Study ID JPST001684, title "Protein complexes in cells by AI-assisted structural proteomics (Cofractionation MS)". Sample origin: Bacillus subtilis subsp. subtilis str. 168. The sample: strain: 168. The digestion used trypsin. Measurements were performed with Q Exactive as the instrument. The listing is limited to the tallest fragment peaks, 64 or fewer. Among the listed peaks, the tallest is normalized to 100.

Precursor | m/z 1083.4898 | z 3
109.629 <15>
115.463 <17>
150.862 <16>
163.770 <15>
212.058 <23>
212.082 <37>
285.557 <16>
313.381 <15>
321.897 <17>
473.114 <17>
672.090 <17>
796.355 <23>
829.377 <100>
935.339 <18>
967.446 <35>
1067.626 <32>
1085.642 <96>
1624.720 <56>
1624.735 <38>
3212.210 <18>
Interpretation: NNRGHYDLISSNGNDYIMLYMGWGNTDK (low, 60%); or another sequence or form (low, 40%)
Observed mass: 3247.448 Da
Peaks accounted for: 829.377 b15^2+, 1624.735 prec^2+, 967.446 b17^2+, 796.355 y13^2+